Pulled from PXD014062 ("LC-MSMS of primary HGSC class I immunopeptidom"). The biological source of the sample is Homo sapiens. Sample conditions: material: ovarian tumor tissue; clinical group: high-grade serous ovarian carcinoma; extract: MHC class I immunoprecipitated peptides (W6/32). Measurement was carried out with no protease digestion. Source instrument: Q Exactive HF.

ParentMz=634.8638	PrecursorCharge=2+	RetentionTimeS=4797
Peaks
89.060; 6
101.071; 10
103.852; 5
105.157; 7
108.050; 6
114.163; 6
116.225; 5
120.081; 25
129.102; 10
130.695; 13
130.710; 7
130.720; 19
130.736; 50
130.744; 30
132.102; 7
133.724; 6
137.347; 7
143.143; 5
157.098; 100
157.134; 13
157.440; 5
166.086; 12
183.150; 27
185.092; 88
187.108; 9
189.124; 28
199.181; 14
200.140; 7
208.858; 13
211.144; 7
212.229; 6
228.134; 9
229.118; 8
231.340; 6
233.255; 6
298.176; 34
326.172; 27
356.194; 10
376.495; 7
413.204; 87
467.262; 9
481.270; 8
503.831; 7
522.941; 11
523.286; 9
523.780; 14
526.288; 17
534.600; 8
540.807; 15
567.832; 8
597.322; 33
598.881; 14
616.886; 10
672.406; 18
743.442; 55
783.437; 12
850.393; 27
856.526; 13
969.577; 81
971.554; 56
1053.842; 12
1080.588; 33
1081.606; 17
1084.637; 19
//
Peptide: SPLDLAKLNQVA (99%)
PTMs: none
Formula: C56H97N15O18
Explained intensity: 53%
Bond coverage: 6 of 11
Protein: Poly(rC)-binding protein 1 (PCBP1, Q15365)
Location: 231-242
Precursor neutral mass: 1267.713 Da
Residues the ladder does not order: S1-P2, K7-Q10, V11-A12
Peak annotations:
189.124,y2
672.406,y6
743.442,y7
856.526,y8
971.554,y9
1084.637,y10
185.092,b2
298.176,b3
413.204,b4
526.288,b5
597.322,b6
540.807,b10(2+)
157.098,a2
183.150,PL-CO internal
200.140,AK internal
211.144,PL internal
228.134,LN internal
229.118,LD internal
326.172,PLD internal
356.194,LNQ internal
101.071,imm(Q)